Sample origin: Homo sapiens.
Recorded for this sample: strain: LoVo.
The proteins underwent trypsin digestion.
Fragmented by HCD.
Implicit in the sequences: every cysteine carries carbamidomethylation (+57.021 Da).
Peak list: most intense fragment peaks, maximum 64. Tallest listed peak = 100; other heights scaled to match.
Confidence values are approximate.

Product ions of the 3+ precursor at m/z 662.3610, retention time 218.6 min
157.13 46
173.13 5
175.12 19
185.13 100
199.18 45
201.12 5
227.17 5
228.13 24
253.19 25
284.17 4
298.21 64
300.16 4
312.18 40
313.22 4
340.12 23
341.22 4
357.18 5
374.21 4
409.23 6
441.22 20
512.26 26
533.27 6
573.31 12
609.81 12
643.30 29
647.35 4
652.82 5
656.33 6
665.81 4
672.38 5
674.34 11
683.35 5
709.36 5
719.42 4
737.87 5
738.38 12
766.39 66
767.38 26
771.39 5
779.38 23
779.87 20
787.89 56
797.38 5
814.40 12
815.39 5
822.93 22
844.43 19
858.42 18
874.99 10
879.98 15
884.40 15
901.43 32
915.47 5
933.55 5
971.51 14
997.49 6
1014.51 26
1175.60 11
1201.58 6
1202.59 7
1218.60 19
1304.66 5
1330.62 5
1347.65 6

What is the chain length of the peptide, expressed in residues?
It contains 18 residues.

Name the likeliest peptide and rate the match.
[Carbamyl]-LALIGGLEGFLSKMAEHR
Match confidence: very likely
Other candidates: nothing close

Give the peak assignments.
175.12 (y(1)), 228.13 (b(2)), 298.21 (ALI internal), 300.16 (GLE internal), 312.18 (y(2)), 313.22 (a(3)), 341.22 (b(3)), 357.18 (GGLE internal), 441.22 (y(3)), 512.26 (y(4)), 643.30 (y(5)), 652.82 (y(11)^2), 709.36 (y(12)^2), 737.87 (y(13)^2), 766.39 (y(14)^2), 771.39 (y(6)), 822.93 (y(15)^2), 858.42 (y(7)), 971.51 (y(8)), 1175.60 (y(10)), 1304.66 (y(11))